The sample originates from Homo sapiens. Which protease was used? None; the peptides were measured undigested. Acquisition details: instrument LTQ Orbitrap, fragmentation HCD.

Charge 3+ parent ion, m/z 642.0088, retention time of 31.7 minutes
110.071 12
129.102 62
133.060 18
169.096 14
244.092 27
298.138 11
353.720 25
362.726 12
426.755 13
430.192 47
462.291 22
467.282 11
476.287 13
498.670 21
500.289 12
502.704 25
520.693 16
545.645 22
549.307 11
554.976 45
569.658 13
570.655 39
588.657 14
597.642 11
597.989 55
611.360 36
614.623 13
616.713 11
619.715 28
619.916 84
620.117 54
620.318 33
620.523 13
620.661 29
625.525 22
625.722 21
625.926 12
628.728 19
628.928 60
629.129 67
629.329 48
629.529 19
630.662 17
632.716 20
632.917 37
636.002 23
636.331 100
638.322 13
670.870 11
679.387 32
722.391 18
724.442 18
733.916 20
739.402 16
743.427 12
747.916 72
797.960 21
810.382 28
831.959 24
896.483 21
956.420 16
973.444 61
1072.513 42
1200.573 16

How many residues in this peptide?
The peptide is 16 residues long.

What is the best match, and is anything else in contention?
QRTPKIQVYSRHPAEN, probability 99%

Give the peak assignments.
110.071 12 immonium H
129.102 62 unknown
133.060 18 y1+
169.096 14 unknown
244.092 27 y2-H2O+
298.138 11 internal PAE
353.720 25 b6-H2O++
362.726 12 b6++
426.755 13 b7++
430.192 47 y4+
462.291 22 unknown
467.282 11 b8-H2O++
476.287 13 b8++
498.670 21 unknown
500.289 12 unknown
502.704 25 unknown
520.693 16 unknown
545.645 22 unknown
549.307 11 b9-NH3++
554.976 45 unknown
569.658 13 unknown
570.655 39 unknown
588.657 14 unknown
597.642 11 unknown
597.989 55 unknown
611.360 36 b5+
614.623 13 unknown
616.713 11 unknown
619.715 28 unknown
619.916 84 unknown
620.117 54 unknown
620.318 33 unknown
620.523 13 unknown
620.661 29 unknown
625.525 22 unknown
625.722 21 unknown
625.926 12 unknown
628.728 19 unknown
628.928 60 unknown
629.129 67 unknown
629.329 48 unknown
629.529 19 unknown
630.662 17 unknown
632.716 20 unknown
632.917 37 unknown
636.002 23 precursor-H2O+++
636.331 100 precursor-NH3+++
638.322 13 unknown
670.870 11 b11-NH3++
679.387 32 b11++
722.391 18 unknown
724.442 18 b6+
733.916 20 unknown
739.402 16 b12-NH3++
743.427 12 unknown
747.916 72 b12++
797.960 21 unknown
810.382 28 y7+
831.959 24 b14++
896.483 21 b15++
956.420 16 y8-NH3+
973.444 61 y8+
1072.513 42 y9+
1200.573 16 y10+

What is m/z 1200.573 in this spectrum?
You are looking at y10+ at m/z 1200.573, which corresponds to the last 10 residues (QVYSRHPAEN), charge 1+.

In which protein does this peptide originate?
Beta-2-microglobulin (B2M, P61769), residues 22 to 37.

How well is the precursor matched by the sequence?
By calculation the m/z is 642.0098, which means an error of -1.5 ppm.